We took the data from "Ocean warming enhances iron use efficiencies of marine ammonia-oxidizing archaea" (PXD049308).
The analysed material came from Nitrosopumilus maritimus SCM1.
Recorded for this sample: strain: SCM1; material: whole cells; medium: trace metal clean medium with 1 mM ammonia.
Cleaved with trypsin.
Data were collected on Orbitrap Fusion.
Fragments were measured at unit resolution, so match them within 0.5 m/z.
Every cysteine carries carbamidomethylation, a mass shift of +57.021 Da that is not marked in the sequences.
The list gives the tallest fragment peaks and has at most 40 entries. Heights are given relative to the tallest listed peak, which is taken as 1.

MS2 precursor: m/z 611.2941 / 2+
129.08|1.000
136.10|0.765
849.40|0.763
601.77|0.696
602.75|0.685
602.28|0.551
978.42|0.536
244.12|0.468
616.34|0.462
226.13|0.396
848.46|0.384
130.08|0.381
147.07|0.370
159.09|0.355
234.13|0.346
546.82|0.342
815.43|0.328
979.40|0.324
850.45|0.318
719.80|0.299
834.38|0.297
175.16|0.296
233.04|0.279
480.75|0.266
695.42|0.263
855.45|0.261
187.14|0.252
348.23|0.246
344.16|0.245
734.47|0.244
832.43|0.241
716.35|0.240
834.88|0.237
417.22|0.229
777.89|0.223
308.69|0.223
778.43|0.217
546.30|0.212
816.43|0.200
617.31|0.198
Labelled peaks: y1+ +K at 147.07 | y5+ at 716.35 | y6+ +V at 815.43 | y7+ +Y at 978.42 | b2+ +DK at 244.12 | y1-H2O+ at 129.08 | y7-H2O++ at 480.75 | b2-H2O+ at 226.13 | p-H2O++ at 602.28 | immonium Y at 136.10 | y6+ M+1 at 816.43 | y7+ M+1 at 979.40
Match: DKYVDQYYK
Confidence in the match: very high
Mods: none
Chemical formula: C57H80N12O18
Calculated monoisotopic mass: 1220.5714 Da
Precursor error: +1.9 ppm
Cleavages seen: 4 of 8
Protein match: A-type ATP synthase subunit B (atpB, A9A2Q9)
Species: Nitrosopumilus maritimus
Observed mass: 1220.574 Da
Residues the ladder does not order: D1-K2, D5-Y8